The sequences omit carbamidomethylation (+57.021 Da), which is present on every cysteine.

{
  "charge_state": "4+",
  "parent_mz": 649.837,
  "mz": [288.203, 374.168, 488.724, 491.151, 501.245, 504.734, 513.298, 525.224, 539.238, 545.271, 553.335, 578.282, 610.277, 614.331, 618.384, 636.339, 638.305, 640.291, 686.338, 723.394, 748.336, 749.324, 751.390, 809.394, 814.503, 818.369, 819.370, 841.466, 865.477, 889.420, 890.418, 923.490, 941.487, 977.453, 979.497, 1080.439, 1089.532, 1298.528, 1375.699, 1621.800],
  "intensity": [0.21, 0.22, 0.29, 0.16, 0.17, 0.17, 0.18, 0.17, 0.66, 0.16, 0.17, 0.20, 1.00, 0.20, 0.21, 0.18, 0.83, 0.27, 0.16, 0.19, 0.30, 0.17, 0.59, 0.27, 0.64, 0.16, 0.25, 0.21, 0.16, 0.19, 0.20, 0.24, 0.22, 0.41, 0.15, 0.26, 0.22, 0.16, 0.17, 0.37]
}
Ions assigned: 374.17: y5++, 488.72: y8++, 539.24: b5+, 545.27: y9++, 578.28: y14+++, 610.28: y4+, 638.31: b6+, 686.34: y11-NH3++, 723.39: a7+, 751.39: b7+, 818.37: y6+, 889.42: y7+, 890.42: y7+ 13C, 923.49: y15++, 979.50: b9+, 1089.53: y9+
Possible sequences: {"HICGAVLIDKTWLLSAAHCFQR": "99%"}
Modified residues: only the fixed ones
Chemical formula: C116H182N34O30S2
Calculated monoisotopic mass: 2595.3203 Da
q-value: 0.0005
Neutral mass: 2595.319 Da
Residues whose order the peaks leave open: H1-A5, K10-L13, C19-R22

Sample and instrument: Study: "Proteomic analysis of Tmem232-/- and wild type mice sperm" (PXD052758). The specimen is from Mus musculus. The proteins had been digested by trypsin. These spectra were measured on timsTOF Pro. The software merged each recognised isotope cluster into one peak at charge 1.